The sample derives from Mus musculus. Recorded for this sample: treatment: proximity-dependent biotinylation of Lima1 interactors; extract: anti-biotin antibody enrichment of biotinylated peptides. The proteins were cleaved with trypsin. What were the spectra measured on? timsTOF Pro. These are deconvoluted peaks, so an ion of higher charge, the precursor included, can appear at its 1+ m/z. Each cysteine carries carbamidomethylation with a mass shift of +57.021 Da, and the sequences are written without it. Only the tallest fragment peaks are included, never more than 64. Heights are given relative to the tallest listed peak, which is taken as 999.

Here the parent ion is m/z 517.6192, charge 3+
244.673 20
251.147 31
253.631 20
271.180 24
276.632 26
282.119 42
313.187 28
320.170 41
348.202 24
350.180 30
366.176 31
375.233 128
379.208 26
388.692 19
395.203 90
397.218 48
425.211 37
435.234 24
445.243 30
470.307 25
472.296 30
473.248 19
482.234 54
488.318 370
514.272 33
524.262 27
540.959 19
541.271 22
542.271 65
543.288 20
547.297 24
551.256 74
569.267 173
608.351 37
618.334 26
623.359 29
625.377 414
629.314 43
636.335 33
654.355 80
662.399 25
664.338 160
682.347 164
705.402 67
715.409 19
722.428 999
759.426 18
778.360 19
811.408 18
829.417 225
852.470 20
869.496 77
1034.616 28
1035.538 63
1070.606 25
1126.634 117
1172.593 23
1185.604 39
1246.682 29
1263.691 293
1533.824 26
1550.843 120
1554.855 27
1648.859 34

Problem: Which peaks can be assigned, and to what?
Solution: y_3+ +SLR (375.233), y_4+ +L (488.318), y_5+ +H (625.377), y_6+ +P (722.428), y_7+ +F (869.496), y_10+ +GSL (1126.634), y_11+ +H (1263.691), b_4+ (425.211), b_5+ +G (482.234), b_6+ +S (569.267), b_7+ +L (682.347), b_8+ +F (829.417), y_4-H2O+ (470.307), y_5-NH3+ (608.351), y_6-NH3+ (705.402), y_7-NH3+ (852.470), b_6-H2O+ (551.256), b_7-H2O+ (664.338), b_8-H2O+ (811.408), a_4+ (397.218), a_6+ (541.271), a_7+ (654.355), precursor+ (1550.843), internal LH (251.147), internal HGS (282.119), internal PHL (348.202), internal SLHG (395.203), internal PHLS (435.234), internal SLFP (445.243)

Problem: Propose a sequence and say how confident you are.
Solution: {"SSLHGSLFPHLSLR": "99%"}